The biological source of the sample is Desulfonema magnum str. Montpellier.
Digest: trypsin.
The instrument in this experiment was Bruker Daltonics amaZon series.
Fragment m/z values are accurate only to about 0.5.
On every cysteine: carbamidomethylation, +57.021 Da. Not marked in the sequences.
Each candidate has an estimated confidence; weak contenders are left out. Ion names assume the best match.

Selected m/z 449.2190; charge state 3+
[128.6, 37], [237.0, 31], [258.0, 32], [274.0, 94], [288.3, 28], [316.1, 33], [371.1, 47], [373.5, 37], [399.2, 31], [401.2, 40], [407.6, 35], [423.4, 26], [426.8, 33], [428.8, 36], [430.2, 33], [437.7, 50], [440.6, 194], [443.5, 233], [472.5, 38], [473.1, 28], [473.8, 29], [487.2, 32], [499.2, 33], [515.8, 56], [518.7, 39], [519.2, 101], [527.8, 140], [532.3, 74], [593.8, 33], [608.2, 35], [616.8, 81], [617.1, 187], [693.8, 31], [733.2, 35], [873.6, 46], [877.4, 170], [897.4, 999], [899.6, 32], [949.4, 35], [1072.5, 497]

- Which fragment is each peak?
  y_3 +SHK 371.1, y_7 2+ 407.6, y_9 +EE 1072.5, y_10 2+ +C 617.1, b_2 +LC 274.0, b_4 +EE 532.3, b_7 2+ +LTQ 437.7, y_9-H2O 2+ 527.8, b_7-H2O 2+ 428.8, p-H2O 3+ 443.5

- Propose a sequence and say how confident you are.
  LCEELTQTSHK
Confidence: 99%

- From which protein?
  Chaperone protein DnaK (dnaK, A0A975BRW0), residues 568 to 578.